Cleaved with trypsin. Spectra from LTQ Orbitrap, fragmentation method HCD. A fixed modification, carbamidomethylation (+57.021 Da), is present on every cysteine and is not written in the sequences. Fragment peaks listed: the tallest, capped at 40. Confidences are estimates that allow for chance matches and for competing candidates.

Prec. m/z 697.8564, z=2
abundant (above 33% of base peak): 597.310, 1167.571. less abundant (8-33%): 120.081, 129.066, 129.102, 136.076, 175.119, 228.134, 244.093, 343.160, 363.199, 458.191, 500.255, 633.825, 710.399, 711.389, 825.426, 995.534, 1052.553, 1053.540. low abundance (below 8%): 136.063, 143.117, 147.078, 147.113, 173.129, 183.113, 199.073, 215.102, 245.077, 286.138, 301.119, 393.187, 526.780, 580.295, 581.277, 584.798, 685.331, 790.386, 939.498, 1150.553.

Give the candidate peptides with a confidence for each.
GAVDGGLDIPHSTR
Probability correct: 99%

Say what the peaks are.
- 129.066: b2
- 175.119: y1
- 215.102: VD internal
- 228.134: b3
- 286.138: AVD internal
- 343.160: b4
- 363.199: y3
- 500.255: y4
- 526.780: y10(2+)
- 580.295: y5-NH3
- 597.310: y5
- 633.825: y12(2+)
- 710.399: y6
- 825.426: y7
- 995.534: y9
- 1052.553: y10
- 1150.553: y11-NH3
- 1167.571: y11